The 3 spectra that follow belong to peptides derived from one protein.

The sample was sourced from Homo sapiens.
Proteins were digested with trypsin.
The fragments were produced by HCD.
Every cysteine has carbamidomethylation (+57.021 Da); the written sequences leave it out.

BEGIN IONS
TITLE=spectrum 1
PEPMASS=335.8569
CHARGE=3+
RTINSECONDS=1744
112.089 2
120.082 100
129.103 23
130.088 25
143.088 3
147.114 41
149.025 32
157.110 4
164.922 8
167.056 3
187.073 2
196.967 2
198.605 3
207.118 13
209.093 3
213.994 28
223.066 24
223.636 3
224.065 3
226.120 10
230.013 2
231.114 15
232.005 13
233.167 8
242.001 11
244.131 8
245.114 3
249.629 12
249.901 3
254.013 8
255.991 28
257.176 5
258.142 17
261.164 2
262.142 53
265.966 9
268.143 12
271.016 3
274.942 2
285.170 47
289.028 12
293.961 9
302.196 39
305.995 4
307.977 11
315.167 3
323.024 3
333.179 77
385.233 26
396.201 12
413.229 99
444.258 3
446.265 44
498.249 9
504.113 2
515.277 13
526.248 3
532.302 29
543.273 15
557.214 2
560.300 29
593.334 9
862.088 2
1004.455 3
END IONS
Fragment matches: {"147.114": "y1 +K", "262.142": "y2 +D", "333.179": "y3 +A", "446.265": "y4 +L", "223.636": "y4(2+)", "593.334": "y5 +F", "285.170": "b2 +RQ", "143.088": "b2(2+)", "413.229": "b3 +Q", "207.118": "b3(2+)", "560.300": "b4 +F", "129.103": "y1-H2O", "130.088": "y1-NH3", "244.131": "y2-H2O", "245.114": "y2-NH3", "315.167": "y3-H2O", "268.143": "b2-NH3", "396.201": "b3-NH3", "198.605": "b3-NH3(2+)", "543.273": "b4-NH3", "257.176": "a2", "385.233": "a3", "532.302": "a4", "187.073": "int AD", "233.167": "int FL-CO", "261.164": "int FL", "112.089": "immonium R-NH3", "120.082": "immonium F"}
Putative peptide: RQQFLADK
Estimated confidence: 0.99
Other candidates: -

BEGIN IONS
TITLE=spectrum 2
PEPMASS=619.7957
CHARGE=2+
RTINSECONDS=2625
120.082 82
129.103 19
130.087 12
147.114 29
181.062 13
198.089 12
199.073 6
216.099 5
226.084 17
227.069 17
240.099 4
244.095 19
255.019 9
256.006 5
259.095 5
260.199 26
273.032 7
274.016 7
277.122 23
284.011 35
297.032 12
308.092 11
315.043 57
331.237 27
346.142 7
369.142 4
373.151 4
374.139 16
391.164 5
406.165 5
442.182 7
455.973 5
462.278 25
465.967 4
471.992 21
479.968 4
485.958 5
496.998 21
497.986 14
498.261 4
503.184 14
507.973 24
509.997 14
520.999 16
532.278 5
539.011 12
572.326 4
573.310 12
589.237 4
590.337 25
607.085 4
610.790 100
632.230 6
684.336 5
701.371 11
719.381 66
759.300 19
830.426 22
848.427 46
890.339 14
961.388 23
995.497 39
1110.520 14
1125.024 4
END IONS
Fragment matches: {"147.114": "y1 +K", "260.199": "y2 +L", "331.237": "y3 +A", "462.278": "y4 +M", "590.337": "y5 +Q", "719.381": "y6 +E", "848.427": "y7 +E", "995.497": "y8 +F", "1110.520": "y9 +D", "244.095": "b2 +QD", "391.164": "b3 +F", "129.103": "y1-H2O", "130.087": "y1-NH3", "573.310": "y5-NH3", "701.371": "y6-H2O", "226.084": "b2-H2O", "227.069": "b2-NH3", "373.151": "b3-H2O", "374.139": "b3-NH3", "503.184": "b4-NH3", "632.230": "b5-NH3", "759.300": "b6-H2O", "890.339": "b7-H2O", "961.388": "b8-H2O", "216.099": "a2", "610.790": "precursor-H2O(2+)", "259.095": "int EE", "277.122": "int FE", "406.165": "int FEE", "120.082": "immonium F"}
Putative peptide: QDFEEQMALK
Estimated confidence: 0.99
Other candidates: -

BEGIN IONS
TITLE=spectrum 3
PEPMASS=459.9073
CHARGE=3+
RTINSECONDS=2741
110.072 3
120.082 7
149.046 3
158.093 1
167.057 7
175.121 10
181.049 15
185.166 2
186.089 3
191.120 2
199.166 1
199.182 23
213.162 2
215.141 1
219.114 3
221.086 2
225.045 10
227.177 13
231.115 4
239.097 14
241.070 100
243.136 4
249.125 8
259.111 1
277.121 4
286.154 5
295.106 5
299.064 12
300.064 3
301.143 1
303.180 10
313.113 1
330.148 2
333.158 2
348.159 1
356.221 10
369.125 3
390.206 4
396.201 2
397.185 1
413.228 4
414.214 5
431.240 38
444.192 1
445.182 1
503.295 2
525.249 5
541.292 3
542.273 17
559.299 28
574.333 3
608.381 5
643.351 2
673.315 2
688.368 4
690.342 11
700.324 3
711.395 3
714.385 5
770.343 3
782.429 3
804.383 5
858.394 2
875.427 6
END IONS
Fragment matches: {"175.121": "y1 +R", "303.180": "y2 +Q", "431.240": "y3 +Q", "559.299": "y4 +Q", "690.342": "y5 +M", "804.383": "y6 +N", "875.427": "y7 +A", "227.177": "b2 +II", "356.221": "b3 +E", "503.295": "b4 +F", "574.333": "b5 +A", "688.368": "b6 +N", "158.093": "y1-NH3", "286.154": "y2-NH3", "413.228": "y3-H2O", "414.214": "y3-NH3", "541.292": "y4-H2O", "542.273": "y4-NH3", "673.315": "y5-NH3", "858.394": "y7-NH3", "199.182": "a2", "186.089": "int AN", "191.120": "int FA-CO", "215.141": "int IE-CO", "219.114": "int FA", "243.136": "int IE", "249.125": "int EF-CO", "259.111": "int EF-H2O", "277.121": "int EF", "330.148": "int EFA-H2O", "333.158": "int FAN", "348.159": "int EFA", "390.206": "int IEF", "120.082": "immonium F"}
Putative peptide: IIEFANMQQQR
Estimated confidence: 0.99
Other candidates: -

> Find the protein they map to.
Meiosis-specific nuclear structural protein 1 (MNS1, Q8NEH6).

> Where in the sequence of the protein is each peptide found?
IIEFANMQQQR (270-280), QDFEEQMALK (352-361), RQQFLADK (416-423).

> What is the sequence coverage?
covered=29; length=495 residues; coverage=6%